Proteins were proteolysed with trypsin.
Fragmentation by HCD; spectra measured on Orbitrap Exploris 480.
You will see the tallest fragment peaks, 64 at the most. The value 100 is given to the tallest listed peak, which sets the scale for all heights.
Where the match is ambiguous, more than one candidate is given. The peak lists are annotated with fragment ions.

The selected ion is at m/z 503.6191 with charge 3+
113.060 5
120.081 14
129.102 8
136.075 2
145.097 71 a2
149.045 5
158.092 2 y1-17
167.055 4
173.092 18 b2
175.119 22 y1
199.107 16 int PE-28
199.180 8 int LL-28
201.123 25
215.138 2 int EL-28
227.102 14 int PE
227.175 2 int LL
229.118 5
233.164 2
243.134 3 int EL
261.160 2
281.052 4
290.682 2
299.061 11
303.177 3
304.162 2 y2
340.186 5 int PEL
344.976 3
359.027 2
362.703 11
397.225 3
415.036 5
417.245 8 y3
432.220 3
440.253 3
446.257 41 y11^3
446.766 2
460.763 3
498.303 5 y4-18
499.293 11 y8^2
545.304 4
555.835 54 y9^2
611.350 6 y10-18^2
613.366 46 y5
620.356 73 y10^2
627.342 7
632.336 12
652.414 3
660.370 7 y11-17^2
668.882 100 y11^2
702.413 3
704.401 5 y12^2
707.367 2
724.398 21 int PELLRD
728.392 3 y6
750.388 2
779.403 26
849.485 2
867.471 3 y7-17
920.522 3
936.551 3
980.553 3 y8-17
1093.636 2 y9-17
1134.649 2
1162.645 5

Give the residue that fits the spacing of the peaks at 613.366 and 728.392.
The spacing comes out at 115.026. That corresponds to aspartate (D), residue mass 115.027.

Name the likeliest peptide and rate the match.
TAPELLRDPVLER [high, 99%]